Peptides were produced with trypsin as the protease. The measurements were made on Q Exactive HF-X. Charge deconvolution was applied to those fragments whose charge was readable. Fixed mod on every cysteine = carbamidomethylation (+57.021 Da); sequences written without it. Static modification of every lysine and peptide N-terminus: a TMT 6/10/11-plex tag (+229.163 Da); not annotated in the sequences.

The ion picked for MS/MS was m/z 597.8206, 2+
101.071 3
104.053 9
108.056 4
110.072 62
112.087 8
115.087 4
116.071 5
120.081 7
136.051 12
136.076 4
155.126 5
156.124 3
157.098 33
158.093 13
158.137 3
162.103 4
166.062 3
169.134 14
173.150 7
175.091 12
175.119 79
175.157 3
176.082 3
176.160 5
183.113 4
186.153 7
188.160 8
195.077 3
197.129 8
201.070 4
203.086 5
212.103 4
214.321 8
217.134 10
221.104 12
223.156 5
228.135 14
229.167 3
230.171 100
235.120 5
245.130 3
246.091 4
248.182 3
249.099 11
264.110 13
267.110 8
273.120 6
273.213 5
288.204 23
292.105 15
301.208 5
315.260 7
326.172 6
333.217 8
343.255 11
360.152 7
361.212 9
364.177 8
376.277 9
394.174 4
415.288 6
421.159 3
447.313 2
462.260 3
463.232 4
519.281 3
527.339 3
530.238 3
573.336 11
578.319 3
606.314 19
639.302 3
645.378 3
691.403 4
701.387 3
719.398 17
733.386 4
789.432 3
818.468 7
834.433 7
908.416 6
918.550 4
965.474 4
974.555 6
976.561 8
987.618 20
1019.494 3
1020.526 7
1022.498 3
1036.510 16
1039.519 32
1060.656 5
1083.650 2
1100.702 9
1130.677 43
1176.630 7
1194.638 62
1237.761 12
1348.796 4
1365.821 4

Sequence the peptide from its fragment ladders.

The precursor ion (m/z 597.8206, charge 2+) has a neutral mass of 1193.627 Da.

With water plus a proton (19.018) as the starting point, the y ladder from the C-terminus reads:
y1 175.119: +156.101 = R
y? 733.386: +558.267 = an open gap
y? 834.433: +101.047 = T
Subtract the last y ion from the whole peptide (MH+): 360.20 = M with the terminal +229.16

The b ions, taken from the N-terminus, build up from a proton (1.007):
b1 361.212: +360.205 = M with the terminal +229.16
b2 462.260: +101.048 = T
b3 519.281: +57.021 = G
b4 606.314: +87.033 = S
b5 719.398: +113.084 = L/I
b6 818.468: +99.070 = V
b8 1020.526: +202.058 = a gap that may be A + M, or D + S (this step gives no order)
Mass difference, last b ion to MH+ minus H2O: 156.10 = R

Combined: MTGSLV[202.058]R. These steps give only the mass of each gap. L stands for leucine or isoleucine, which have the same mass.

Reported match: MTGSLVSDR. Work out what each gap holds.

202.058: SD, 202.059 by calculation
Peptide mass: 1193.628 Da (calculated).

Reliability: 99%
Labelled peaks: 175.119 y1, 733.386 y7, 834.433 y8, 361.212 b1, 462.260 b2, 519.281 b3, 606.314 b4, 719.398 b5, 818.468 b6, 1020.526 b8, 158.093 y1-NH3, 273.120 y2-NH3, 360.152 y3-NH3, 701.387 b5-H2O, 333.217 a1, 578.319 a4, 691.403 a5, 1194.638 prec, 104.053 immonium M, 112.087 immonium R-NH3, 230.171 tag ion